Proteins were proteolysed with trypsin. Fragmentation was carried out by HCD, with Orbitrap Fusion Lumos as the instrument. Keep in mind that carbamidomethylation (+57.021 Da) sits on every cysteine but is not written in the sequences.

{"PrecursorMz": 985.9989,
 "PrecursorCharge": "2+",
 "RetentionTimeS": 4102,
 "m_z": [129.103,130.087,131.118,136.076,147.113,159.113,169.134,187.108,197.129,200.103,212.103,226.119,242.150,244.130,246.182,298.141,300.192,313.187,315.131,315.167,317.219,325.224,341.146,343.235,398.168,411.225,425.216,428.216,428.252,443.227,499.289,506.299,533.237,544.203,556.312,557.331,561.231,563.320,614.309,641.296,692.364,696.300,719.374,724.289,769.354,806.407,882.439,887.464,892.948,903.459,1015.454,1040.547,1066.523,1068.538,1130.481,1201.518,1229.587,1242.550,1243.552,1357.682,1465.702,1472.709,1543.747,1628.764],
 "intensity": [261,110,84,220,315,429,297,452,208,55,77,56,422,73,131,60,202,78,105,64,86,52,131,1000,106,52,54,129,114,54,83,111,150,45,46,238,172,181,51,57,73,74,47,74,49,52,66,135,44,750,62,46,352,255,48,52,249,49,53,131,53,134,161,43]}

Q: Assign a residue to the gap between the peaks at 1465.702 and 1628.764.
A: Subtraction gives 163.062, which matches the residue mass of tyrosine (Y) (163.063).

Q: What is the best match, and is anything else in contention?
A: {"SVLQADKYYPNEGYPVK": "99%"}

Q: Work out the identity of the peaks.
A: 129.10 y1-18 | 130.09 y1-17 | 136.08 imm Y | 147.11 y1 | 159.11 a2 | 169.13 int PV-28 | 187.11 b2 | 197.13 int PV | 200.10 int QA | 212.10 int PN | 242.15 int LQ | 244.13 int DK | 246.18 y2 | 300.19 b3 | 313.19 int LQA | 315.13 int QAD | 315.17 int ADK | 325.22 y3-18 | 341.15 int PNE | 343.24 y3 | 398.17 int PNEG | 411.23 b4-17 | 428.22 int LQAD | 428.25 b4 | 443.23 y8-18(2+) | 499.29 b5 | 506.30 y4 | 561.23 int PNEGY | 563.32 y5 | 692.36 y6 | 806.41 y7 | 887.46 b8-18 | 892.95 y15(2+) | 903.46 y8 | 1040.55 a9 | 1066.52 y9 | 1068.54 b9 | 1229.59 y10 | 1357.68 y11 | 1465.70 b13 | 1472.71 y12 | 1543.75 y13 | 1628.76 b14

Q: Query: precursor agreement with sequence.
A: Theory gives m/z 985.9965; the error is then +2.4 ppm.

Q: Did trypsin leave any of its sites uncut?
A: missed=1; after K7.

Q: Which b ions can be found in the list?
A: b2, b3, b4, b5, b9, b13 and b14.